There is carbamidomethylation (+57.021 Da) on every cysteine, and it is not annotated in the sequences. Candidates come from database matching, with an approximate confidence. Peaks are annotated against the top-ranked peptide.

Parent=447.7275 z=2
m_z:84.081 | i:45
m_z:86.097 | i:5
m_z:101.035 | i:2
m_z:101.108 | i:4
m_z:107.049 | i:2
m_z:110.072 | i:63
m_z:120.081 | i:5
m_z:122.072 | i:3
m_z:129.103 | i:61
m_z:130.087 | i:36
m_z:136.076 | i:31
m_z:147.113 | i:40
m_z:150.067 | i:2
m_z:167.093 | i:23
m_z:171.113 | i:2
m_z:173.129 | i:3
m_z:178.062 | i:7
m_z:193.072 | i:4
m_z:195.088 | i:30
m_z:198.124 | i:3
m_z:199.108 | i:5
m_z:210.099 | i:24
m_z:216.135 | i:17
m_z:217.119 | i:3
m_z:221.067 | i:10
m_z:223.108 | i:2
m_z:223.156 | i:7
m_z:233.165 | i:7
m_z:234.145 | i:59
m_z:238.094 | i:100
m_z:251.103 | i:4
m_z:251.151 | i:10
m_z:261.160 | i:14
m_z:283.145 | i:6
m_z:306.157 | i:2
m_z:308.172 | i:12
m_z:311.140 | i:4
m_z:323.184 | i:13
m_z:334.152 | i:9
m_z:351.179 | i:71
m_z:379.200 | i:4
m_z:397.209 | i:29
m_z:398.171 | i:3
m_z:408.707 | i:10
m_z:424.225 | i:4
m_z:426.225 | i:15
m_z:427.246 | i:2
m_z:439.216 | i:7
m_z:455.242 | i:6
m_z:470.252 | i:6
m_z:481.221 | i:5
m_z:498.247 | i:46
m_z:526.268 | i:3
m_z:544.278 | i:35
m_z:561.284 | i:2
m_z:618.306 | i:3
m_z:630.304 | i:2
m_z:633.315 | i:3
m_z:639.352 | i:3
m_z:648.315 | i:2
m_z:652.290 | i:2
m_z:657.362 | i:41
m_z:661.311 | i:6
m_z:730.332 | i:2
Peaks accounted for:
- immonium K-NH3, 84.08
- immonium K, 101.11
- y1-H2O, 129.10
- y1-NH3, 130.09
- immonium Y, 136.08
- y1, 147.11
- b1, 171.11
- y2-H2O, 216.14
- y2-NH3, 217.12
- y2, 234.15
- b3-H2O, 379.20
- b3, 397.21
- precursor-NH3++, 439.22
Plausible peptides:
  (ac)-KEPYTSK | high, 85%
  something unlisted | very low, 15%
Monoisotopic mass: 893.4494 Da
Precursor error: -10.1 ppm
Intensity explained: 34%
Measured neutral mass: 893.440 Da

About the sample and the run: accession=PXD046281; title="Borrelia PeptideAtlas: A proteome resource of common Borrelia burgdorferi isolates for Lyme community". The sample is from Borreliella burgdorferi.